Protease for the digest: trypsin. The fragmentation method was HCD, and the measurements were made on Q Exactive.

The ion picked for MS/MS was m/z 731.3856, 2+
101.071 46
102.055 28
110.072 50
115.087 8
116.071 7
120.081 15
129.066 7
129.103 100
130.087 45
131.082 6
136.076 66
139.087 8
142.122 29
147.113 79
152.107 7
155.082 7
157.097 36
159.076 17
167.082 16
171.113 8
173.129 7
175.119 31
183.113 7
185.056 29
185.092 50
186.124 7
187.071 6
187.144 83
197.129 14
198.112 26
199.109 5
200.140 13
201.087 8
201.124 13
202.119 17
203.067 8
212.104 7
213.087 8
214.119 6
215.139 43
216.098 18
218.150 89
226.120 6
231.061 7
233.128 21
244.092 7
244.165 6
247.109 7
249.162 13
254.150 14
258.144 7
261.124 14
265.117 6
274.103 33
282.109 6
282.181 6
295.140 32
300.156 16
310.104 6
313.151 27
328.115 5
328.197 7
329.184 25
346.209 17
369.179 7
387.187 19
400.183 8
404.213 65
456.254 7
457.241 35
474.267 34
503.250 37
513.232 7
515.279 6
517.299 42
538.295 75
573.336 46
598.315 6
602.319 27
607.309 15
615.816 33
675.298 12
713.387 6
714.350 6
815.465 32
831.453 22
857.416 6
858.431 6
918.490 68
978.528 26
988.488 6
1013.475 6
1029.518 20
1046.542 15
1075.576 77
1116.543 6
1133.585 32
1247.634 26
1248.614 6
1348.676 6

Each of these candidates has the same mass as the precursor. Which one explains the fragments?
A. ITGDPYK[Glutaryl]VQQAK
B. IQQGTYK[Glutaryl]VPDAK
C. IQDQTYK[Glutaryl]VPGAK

A, sequence ITGDPYK[Glutaryl]VQQAK.

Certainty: fairly confident
Peak annotations:
m/z 147.113: y1
m/z 218.150: y2
m/z 346.209: y3
m/z 474.267: y4
m/z 573.336: y5
m/z 815.465: y6
m/z 978.528: y7
m/z 1075.576: y8
m/z 538.295: y8^2+
m/z 1247.634: y10
m/z 1348.676: y11
m/z 215.139: b2
m/z 387.187: b4
m/z 129.103: y1-18
m/z 130.087: y1-17
m/z 200.140: y2-18
m/z 201.124: y2-17
m/z 328.197: y3-18
m/z 329.184: y3-17
m/z 456.254: y4-18
m/z 457.241: y4-17
m/z 197.129: b2-18
m/z 254.150: b3-18
m/z 369.179: b4-18
m/z 187.144: a2
m/z 244.165: a3
m/z 131.082: internal-TG-28
m/z 159.076: internal-TG
m/z 185.092: internal-DP-28
m/z 213.087: internal-DP
m/z 233.128: internal-PY-28
m/z 261.124: internal-PY
m/z 274.103: internal-TGD
m/z 503.250: internal-PYK[Glutaryl]
m/z 602.319: internal-PYK[Glutaryl]V
m/z 858.431: internal-PYK[Glutaryl]VQQ
m/z 101.071: imm. Q
m/z 136.076: imm. Y